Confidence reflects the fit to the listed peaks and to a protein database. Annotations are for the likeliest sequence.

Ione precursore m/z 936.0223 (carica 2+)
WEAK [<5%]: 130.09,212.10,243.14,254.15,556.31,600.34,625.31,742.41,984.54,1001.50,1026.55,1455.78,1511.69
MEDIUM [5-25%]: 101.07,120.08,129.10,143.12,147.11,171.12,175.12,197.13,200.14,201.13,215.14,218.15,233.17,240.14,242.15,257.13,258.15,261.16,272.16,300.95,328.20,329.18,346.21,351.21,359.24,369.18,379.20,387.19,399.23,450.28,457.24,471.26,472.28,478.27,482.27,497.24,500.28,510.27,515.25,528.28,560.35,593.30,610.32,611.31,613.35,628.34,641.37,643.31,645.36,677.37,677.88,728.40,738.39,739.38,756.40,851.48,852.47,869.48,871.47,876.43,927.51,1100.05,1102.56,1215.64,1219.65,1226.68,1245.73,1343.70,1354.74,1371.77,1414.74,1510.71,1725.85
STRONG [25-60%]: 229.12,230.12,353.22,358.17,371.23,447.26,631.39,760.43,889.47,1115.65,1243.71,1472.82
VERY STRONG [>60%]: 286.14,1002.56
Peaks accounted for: 147.11 y1+ +K; 218.15 y2+ +A; 346.21 y3+ +Q; 447.26 y4+ +T; 560.35 y5+ +L; 631.39 y6+ +A; 760.43 y7+ +E; 889.47 y8+ +E; 1002.56 y9+ +L; 1115.65 y10+ +I; 1243.71 y11+ +Q; 1371.77 y12+ +Q; 1472.82 y13+ +T; 229.12 b2+ +ID; 286.14 b3+ +G; 399.23 b4+ +I; 500.28 b5+ +T; 628.34 b6+ +Q; 756.40 b7+ +Q; 869.48 b8+ +I; 129.10 y1-H2O+; 130.09 y1-NH3+; 200.14 y2-H2O+; 328.20 y3-H2O+; 329.18 y3-NH3+; 742.41 y7-H2O+; 871.47 y8-H2O+; 984.54 y9-H2O+; 1226.68 y11-NH3+; 613.35 y11-H2O++; 1354.74 y12-NH3+; 677.37 y12-H2O++; 677.88 y12-NH3++; 1455.78 y13-NH3+; 728.40 y13-NH3++; 482.27 b5-H2O+; 610.32 b6-H2O+; 611.31 b6-NH3+; 738.39 b7-H2O+; 739.38 b7-NH3+; 851.48 b8-H2O+; 201.13 a2+; 258.15 a3+; 371.23 a4+; 472.28 a5+; 927.51 parent-NH3++; 143.12 int(GI-CO); 171.12 int(GI); 197.13 int(IT-H2O); 212.10 int(TQ-H2O); 215.14 int(IT); 230.12 int(TQ); 242.15 int(QI); 243.14 int(LE); 254.15 int(GIT-H2O); 257.13 int(QQ); 272.16 int(GIT); 387.19 int(DGIT); 471.26 int(ITQQ); 101.07 immonium Q
Suggested sequence: IDGITQQILEEALTQAK
Certainty: very strong
PTMs: none
Precursor mass error: +13.5 ppm
Share of listed intensity explained: 76%
Order taken from the database: I1-D2

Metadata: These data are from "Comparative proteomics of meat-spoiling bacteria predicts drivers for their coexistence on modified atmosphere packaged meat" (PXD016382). Conditions of this sample: material: bacterial cells; medium: meat simulation medium; time: exponential growth phase. Peptides were produced with trypsin as the protease. Tandem mass spectra were obtained on Q Exactive HF-X by means of HCD fragmentation.